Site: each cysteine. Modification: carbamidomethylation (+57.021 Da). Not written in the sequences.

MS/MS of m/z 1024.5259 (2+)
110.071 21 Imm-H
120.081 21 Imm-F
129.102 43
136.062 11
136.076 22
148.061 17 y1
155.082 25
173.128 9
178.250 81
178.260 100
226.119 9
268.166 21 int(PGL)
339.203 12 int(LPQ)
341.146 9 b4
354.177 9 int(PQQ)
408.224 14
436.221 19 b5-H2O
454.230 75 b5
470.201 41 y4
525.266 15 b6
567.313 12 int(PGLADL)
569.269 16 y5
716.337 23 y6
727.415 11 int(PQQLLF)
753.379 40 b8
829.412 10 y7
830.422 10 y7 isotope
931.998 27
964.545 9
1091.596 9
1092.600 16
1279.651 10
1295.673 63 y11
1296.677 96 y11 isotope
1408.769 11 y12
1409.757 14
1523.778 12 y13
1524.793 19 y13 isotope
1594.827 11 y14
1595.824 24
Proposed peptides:
1. ADPGLADLPQQLLFVHQGE - 0.99
Modifications: none; Elemental formula: C92H142N24O29; Precursor mass error: -0.1 ppm; Intensity explained: 58%; Cleavages seen: 10 of 18; Taxon: Homo sapiens; Neutral mass: 2047.037 Da; Order not shown by the fragments: A1-G4, P9-L12, H16-G18

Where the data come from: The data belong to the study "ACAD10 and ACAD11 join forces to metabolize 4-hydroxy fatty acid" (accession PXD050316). Source organism: Homo sapiens. Cleavage enzyme: Glu-C. Instrument: Orbitrap Fusion Lumos (fragmentation by HCD).